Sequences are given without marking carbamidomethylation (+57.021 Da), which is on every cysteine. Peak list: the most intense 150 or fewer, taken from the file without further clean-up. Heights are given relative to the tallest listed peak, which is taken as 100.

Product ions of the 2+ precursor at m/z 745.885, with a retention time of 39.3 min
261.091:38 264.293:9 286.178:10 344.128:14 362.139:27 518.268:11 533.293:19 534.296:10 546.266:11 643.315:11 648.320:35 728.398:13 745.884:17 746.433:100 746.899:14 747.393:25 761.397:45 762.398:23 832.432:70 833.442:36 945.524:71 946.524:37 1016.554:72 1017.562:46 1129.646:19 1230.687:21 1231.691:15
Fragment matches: y4 = 533.29 | y5 +D = 648.32 | y6 +L = 761.40 | y7 +A = 832.43 | y8 +L = 945.52 | y9 +A = 1016.55 | y10 +L = 1129.65 | y11 +T = 1230.69 | b2 +ME = 261.09 | b3 +T = 362.14 | b5 +LA = 546.27 | b3-H2O = 344.13 | a5 = 518.27 | TLA internal = 286.18 | y4 iso1 = 534.30 | y6 iso1 = 762.40 | y7 iso1 = 833.44 | y8 iso1 = 946.52 | y9 iso1 = 1017.56 | y11 iso1 = 1231.69
Best candidate: METLALALDMLNR
Match probability: 90%
Close rivals: none in contention
Modifications: none | Elemental formula: C63H111N17O20S2 | Theoretical neutral mass: 1489.7633 Da | Explained intensity: 77% | Bond coverage: 8 of 12 | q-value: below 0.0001 | Protein: Histidine ammonia-lyase (hutH, Q1D6R1) | Taxon: Myxococcus xanthus | Precursor neutral mass: 1489.755 Da

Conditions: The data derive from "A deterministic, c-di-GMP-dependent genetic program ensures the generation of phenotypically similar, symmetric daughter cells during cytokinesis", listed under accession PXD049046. Source organism: Myxococcus xanthus. Sample conditions: material: cells; treatment: biotin 100 µM and cephalexin 35 µg/ml; time: 4 h; medium: 1% CTT liquid medium; extract: streptavidin enrichment of biotinylated proteins, on-bead tryptic digest. The digesting enzyme was trypsin. The mass spectrometer used was Orbitrap Exploris 480, with HCD as the fragmentation method.